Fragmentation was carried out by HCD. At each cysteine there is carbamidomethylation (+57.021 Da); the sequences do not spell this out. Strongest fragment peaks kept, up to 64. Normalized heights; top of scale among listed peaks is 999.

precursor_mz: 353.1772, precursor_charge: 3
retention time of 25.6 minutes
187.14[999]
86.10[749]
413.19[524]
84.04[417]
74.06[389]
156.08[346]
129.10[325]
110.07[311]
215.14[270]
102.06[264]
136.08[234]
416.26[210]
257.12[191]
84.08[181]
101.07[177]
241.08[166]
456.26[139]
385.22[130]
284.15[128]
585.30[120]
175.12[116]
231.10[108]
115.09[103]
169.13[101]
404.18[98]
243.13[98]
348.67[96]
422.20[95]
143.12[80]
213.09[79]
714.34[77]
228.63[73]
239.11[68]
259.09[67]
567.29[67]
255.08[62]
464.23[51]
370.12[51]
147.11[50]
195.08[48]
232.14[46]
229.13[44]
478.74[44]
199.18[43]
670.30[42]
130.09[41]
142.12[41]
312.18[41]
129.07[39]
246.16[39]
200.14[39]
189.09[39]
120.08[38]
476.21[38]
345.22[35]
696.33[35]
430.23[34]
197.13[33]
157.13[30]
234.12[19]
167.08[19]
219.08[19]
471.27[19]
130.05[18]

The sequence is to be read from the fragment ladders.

Converting the precursor at m/z 353.1772 (3+) to neutral mass gives 1056.510 Da.

y-ion ladder, read starting at the C-terminus, from H2O plus a proton (19.018):
y1 156.08: +137.06 = H
y2 257.12: +101.04 = T
y3 385.22: +128.10 = K
y4 456.26: +71.04 = A
y5 585.30: +129.04 = E
y6 714.34: +129.04 = E
Remainder from the last y ion to MH+: 343.18 = a gap, not read here

Partial sequence: (343.18 Da)EEAKTH.

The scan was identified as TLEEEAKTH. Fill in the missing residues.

343.18: TLE, 343.174 by calculation
Its calculated mass is 1056.509 Da, and the precursor gives 1056.510.

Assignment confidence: almost certain
Explained peaks: 74.06 [a1] | 84.04 [immonium E-H2O] | 84.08 [immonium K-NH3] | 86.10 [immonium L/I] | 102.06 [immonium E] | 110.07 [immonium H] | 129.07 [y2++] | 156.08 [y1] | 187.14 [a2] | 197.13 [b2-H2O] | 200.14 [int. AK] | 215.14 [b2] | 228.63 [y4++] | 231.10 [int. EE-CO] | 239.11 [y2-H2O] | 241.08 [int. EE-H2O] | 243.13 [int. LE] | 257.12 [y2] | 259.09 [int. EE] | 284.15 [y5-H2O++] | 348.67 [y6-H2O++] | 385.22 [y3] | 413.19 [y7-H2O++] | 422.20 [y7++] | 430.23 [int. EAKT] | 456.26 [y4] | 478.74 [y8++] | 567.29 [y5-H2O] | 585.30 [y5] | 696.33 [y6-H2O] | 714.34 [y6]